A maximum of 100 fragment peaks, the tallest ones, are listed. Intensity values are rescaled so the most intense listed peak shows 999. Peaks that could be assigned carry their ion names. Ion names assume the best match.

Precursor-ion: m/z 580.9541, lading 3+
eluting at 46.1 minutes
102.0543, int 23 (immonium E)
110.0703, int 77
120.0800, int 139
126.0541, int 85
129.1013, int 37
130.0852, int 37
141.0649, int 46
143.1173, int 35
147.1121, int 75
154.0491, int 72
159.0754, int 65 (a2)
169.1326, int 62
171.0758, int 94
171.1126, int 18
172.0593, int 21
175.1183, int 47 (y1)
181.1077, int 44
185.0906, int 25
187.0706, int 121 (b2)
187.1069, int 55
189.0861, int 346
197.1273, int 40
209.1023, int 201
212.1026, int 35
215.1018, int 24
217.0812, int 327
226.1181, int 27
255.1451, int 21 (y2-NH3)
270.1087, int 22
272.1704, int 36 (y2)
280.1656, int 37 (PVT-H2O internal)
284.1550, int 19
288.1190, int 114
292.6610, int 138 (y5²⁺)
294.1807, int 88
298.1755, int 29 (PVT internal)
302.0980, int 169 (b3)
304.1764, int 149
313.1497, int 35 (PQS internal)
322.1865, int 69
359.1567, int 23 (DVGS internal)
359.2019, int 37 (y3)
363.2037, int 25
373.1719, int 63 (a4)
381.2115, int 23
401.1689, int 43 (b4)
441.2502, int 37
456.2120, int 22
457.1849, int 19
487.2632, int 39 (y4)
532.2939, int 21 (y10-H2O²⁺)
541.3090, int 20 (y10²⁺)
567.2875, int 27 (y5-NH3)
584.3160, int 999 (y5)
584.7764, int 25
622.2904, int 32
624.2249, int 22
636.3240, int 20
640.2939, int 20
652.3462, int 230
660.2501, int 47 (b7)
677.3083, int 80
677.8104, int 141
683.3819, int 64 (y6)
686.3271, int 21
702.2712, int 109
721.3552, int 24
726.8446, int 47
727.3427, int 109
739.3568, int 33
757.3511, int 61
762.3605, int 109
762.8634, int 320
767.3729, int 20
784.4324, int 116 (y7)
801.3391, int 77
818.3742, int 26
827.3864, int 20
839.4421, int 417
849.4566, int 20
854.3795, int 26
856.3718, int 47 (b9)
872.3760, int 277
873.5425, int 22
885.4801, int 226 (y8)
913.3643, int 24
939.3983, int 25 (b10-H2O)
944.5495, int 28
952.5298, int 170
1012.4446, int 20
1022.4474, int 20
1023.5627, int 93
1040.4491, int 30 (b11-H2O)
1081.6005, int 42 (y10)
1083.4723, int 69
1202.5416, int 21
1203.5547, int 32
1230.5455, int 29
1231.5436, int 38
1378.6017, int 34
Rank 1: GEDVGSDPVTTVPQSPR - 0.99
Modified residues: none
Formula: C72H117N21O29
Precursor mass error: +4.5 ppm
Intensity explained: 32%
Bonds covered: 12 of 16
From protein: Endonuclease/exonuclease/phosphatase family protein (TGME49_249030, A0A125YSS0)
Observed mass: 1739.840 Da
Order taken from the database: G1-E2, G5-D7, P8-V9

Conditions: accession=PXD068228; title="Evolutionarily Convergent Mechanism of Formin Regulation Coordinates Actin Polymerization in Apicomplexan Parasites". Species: Toxoplasma gondii ME49. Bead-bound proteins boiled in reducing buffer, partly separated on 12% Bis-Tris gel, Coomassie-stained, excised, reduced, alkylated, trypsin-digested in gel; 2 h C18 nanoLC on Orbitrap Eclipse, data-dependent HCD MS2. Recorded for this sample: strain: ME49; extract: in-gel tryptic digest. Proteins were cut into peptides with trypsin. Data were collected on Orbitrap Eclipse.